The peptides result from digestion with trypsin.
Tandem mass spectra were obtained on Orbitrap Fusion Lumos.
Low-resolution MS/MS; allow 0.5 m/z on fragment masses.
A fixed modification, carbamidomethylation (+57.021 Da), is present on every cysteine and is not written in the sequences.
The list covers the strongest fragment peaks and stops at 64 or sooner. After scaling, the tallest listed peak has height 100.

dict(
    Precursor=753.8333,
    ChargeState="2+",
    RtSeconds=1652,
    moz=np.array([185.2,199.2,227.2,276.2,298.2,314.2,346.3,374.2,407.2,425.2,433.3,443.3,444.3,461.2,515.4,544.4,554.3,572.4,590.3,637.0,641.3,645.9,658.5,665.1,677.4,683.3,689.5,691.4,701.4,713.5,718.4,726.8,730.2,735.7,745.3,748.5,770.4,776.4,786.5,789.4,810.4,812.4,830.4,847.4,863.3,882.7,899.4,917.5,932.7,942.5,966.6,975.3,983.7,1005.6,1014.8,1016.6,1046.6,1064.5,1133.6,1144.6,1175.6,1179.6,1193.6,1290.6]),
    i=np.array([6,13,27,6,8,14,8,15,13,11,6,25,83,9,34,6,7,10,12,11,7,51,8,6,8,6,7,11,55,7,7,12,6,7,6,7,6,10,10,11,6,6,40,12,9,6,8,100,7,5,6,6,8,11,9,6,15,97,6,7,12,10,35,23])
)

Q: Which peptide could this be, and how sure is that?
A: [+42.0106]-SSPEFSEGEAPAEK (firm)

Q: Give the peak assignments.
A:
m/z 199.2: b2-H2O+
m/z 276.2: y2+
m/z 314.2: b3+
m/z 425.2: b4-H2O+
m/z 443.3: b4+
m/z 444.3: y4+
m/z 515.4: y5+
m/z 572.4: b5-H2O+
m/z 590.3: b5+
m/z 637.0: y12-H2O++
m/z 645.9: y12++
m/z 677.4: b6+
m/z 683.3: y7-H2O+
m/z 689.5: y13++
m/z 701.4: y7+
m/z 812.4: y8-H2O+
m/z 830.4: y8+
m/z 863.3: b8+
m/z 899.4: y9-H2O+
m/z 917.5: y9+
m/z 1046.6: y10-H2O+
m/z 1064.5: y10+
m/z 1175.6: y11-H2O+
m/z 1193.6: y11+
m/z 1290.6: y12+

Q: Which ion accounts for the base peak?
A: Assignment for m/z 917.5: y9+, i.e. the last 9 residues (SEGEAPAEK), charge 1+.

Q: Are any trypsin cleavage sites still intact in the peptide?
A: None were missed.

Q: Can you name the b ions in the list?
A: b3, b4, b5, b6 and b8.